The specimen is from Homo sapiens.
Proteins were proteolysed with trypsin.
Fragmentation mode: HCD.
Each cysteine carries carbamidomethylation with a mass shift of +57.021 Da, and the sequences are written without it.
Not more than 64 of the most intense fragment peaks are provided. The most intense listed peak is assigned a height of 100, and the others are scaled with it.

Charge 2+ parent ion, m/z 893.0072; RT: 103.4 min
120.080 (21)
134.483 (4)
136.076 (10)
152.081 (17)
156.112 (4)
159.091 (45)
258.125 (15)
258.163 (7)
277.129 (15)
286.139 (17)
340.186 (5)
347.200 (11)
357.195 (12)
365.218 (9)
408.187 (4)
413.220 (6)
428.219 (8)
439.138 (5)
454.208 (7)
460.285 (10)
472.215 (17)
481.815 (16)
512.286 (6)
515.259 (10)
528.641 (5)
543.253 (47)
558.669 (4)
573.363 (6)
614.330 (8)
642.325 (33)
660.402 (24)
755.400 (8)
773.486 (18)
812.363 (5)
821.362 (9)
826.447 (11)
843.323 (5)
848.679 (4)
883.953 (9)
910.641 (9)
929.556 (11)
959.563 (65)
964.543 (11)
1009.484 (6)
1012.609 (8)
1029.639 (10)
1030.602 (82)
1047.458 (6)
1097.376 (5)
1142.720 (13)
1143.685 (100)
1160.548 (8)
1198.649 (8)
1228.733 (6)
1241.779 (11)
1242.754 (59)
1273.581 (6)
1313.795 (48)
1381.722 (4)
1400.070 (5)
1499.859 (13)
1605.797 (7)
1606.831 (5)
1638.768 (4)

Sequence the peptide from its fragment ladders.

For precursor m/z 893.0072 and charge 2+: neutral mass 1784.000 Da.

y ions read from the C-terminal end; the starting point is water plus a proton (19.018):
y ion 347.200: +328.182 = a stretch that the mass alone does not identify
y ion 460.285: +113.085 = L/I
y ion 573.363: +113.078 = L/I
y ion 660.402: +87.039 = S
y ion 773.486: +113.084 = L/I
y ion 959.563: +186.077 = W
y ion 1030.602: +71.039 = A
y ion 1143.685: +113.083 = L/I
y ion 1242.754: +99.069 = V
y ion 1313.795: +71.041 = A
y ion 1499.859: +186.064 = W
Spacing between the final y ion and MH+: 285.15 = a gap that could be E + R, or V + W

Reading the b ions from the N-terminus, with a proton (1.007) as the start:
b ion 286.139: +285.132 = a gap that could be E + R, or V + W
b ion 472.215: +186.076 = W
b ion 543.253: +71.038 = A
b ion 642.325: +99.072 = V
b ion 755.400: +113.075 = L/I
b ion 826.447: +71.047 = A

Sequence with mass gaps: <285.132>WAVLAWLSLL<328.182>. L stands for leucine or isoleucine, which have the same mass.

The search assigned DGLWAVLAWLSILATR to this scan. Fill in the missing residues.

285.132 Da is DGL, whose residues add up to 285.132.
328.182 Da is ATR, whose residues add up to 328.186.
Whole peptide: calculated 1783.998 Da, measured 1784.000.

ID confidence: fairly high
Annotation: W immonium (159.091), int. WA (258.125), b_3 (286.139), y_3 (347.200), b_4-H2O (454.208), y_4 (460.285), b_4 (472.215), a_5 (515.259), b_5 (543.253), y_5 (573.363), a_6 (614.330), b_6 (642.325), y_6 (660.402), b_7 (755.400), y_7 (773.486), b_8 (826.447), y_8 (959.563), y_9-H2O (1012.609), y_9 (1030.602), y_10 (1143.685), y_11 (1242.754), y_12 (1313.795), y_13 (1499.859)